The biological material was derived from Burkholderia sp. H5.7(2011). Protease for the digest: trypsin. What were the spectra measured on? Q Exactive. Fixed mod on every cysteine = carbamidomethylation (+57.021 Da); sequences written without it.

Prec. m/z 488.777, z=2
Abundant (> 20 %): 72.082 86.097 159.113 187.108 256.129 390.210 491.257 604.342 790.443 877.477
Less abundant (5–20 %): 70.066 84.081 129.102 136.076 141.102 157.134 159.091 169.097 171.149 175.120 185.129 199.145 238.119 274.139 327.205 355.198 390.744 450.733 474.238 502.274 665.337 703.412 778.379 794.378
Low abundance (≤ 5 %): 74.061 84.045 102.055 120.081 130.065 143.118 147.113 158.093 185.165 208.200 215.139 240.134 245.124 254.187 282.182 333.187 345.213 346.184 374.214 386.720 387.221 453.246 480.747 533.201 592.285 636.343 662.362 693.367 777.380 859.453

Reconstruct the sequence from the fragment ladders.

Since the precursor at m/z 488.777 has charge 2+, its neutral mass is 975.539 Da.

y ions read from the C-terminal end; the starting point is water plus a proton (19.018):
y1 175.120: +156.102 = R
y3 333.187: +158.067 = a gap that may be A + S, or G + T (this step gives no order)
y4 390.210: +57.023 = G
y5 491.257: +101.047 = T
y6 604.342: +113.085 = L/I
y7 703.412: +99.070 = V
y8 790.443: +87.031 = S
y9 877.477: +87.034 = S
From the final y ion to the whole peptide (MH+): 99.07 = V

b series, N-terminal residue first, counted from a proton (1.007):
b2 187.108: +186.101 = a gap that may be S + V (this step gives no order)
b3 274.139: +87.031 = S

Reading, N- to C-terminus: VSSVLTG[gap 158.067]R (unresolved stretches are given as masses). Leu and Ile weigh the same, so both are written L.

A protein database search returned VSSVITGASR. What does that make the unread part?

Gap 158.067 -> AS (158.069)
Peptide mass: 975.535 Da (calculated).

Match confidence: 99%
Peak annotations: imm. V 72.082; y6 604.342; y5 491.257; y8 790.443; a2 159.113; imm. L/I 86.097; b3-H2O 256.129; b2 187.108; y4 390.210; y9 877.477; y1 175.120; y7 703.412; b2-H2O 169.097; b4-H2O 355.198; b3 274.139; SSVI internal 387.221; IT internal 215.139; y1-NH3 158.093; y3 333.187; imm. T 74.061; y8-H2O(2+) 386.720; y2-NH3 245.124
Probable co-eluting peptide: AIEYGAAGAR, charge 2, m/z 489.75; its peaks: b2 185.129; y4 374.214; y6 502.274; y7 665.337; y8 794.378